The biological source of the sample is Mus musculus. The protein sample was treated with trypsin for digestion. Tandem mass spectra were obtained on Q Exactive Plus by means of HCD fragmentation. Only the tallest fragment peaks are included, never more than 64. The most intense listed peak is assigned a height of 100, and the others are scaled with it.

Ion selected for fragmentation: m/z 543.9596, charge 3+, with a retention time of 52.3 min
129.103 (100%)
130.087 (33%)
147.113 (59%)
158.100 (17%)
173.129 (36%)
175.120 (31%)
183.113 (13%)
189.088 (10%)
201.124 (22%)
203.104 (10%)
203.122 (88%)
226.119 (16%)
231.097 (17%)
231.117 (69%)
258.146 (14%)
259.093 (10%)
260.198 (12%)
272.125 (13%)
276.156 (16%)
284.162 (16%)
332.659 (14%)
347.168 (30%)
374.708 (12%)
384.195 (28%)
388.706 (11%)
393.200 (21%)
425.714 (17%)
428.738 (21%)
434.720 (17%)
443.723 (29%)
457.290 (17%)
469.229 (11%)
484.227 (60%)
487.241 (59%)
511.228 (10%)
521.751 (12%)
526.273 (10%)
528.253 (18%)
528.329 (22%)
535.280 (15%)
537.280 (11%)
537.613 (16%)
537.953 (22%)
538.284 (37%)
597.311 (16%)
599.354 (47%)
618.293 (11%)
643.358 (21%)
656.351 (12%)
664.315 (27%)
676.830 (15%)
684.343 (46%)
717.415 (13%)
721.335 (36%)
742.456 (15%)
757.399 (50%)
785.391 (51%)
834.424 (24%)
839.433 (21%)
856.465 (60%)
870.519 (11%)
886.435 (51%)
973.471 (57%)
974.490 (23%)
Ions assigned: 147.11 -> y1, 260.20 -> y2, 717.42 -> y6, 528.25 -> b4, 656.35 -> b5, 785.39 -> b6, 393.20 -> b6^2, 521.75 -> b8^2, 129.10 -> y1-H2O, 130.09 -> y1-NH3, 511.23 -> b4-NH3, 384.20 -> b6-H2O^2, 676.83 -> b11-H2O^2, 757.40 -> a6, 537.95 -> precursor-H2O^3, 538.28 -> precursor-NH3^3
Candidates, best first:
  QRNEKEQELNTLK 99%
Molecular formula: C67H116N22O25
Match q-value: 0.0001
From protein: DNA topoisomerase 2-alpha (Top2a, Q01320)
Position in protein: 1144-1156
Organism: Mus musculus
Precursor neutral mass: 1628.857 Da